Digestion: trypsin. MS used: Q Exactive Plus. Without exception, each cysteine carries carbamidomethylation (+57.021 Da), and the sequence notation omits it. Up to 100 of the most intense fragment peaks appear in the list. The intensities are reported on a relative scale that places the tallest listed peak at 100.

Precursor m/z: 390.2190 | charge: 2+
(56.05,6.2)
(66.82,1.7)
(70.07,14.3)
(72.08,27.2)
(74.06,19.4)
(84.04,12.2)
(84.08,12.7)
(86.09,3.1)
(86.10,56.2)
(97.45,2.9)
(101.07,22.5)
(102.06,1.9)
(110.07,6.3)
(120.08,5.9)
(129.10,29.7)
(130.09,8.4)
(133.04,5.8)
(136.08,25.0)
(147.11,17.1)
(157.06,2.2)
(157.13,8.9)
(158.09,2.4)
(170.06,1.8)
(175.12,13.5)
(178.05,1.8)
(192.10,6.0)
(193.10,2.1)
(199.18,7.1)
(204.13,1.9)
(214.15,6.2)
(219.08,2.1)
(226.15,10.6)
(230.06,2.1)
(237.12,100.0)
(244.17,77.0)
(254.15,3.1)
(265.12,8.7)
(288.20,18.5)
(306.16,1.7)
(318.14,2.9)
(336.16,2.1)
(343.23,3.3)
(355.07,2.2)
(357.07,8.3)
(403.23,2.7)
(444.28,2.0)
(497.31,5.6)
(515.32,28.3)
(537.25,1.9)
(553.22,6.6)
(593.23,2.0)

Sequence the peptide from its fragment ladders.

The precursor at m/z 390.2190 with charge 2+ has a neutral mass of 778.423 Da.

y ladder (C-terminus first), start = water + proton (19.018):
y1 147.11: +128.09 = K
y2 244.17: +97.06 = P
y3 343.23: +99.06 = V
y4 444.28: +101.05 = T
y5 515.32: +71.04 = A
Taking the last y ion from MH+ leaves 264.11 = maybe T + Y; order not shown

b ladder (N-terminus first), start = proton (1.007):
b2 265.12: +264.11 = maybe T + Y; order not shown
b3 336.16: +71.04 = A

Putting the steps together: <264.11>ATVPK. This is not a full sequence.

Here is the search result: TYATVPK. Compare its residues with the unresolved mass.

Gap 264.11 -> TY (264.111)
Total: 778.423 Da calculated, 778.423 Da from the precursor.

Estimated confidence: secure
Fragment annotation:
m/z 237.12: a2
m/z 244.17: y2
m/z 129.10: y1-18
m/z 515.32: y5
m/z 72.08: immonium V
m/z 136.08: immonium Y
m/z 74.06: a1
m/z 147.11: y1
m/z 70.07: immonium P
m/z 84.08: immonium K-17
m/z 226.15: y2-18
m/z 265.12: b2
m/z 130.09: y1-17
m/z 497.31: y5-18
m/z 343.23: y3
m/z 318.14: b3-18
m/z 336.16: b3
m/z 444.28: y4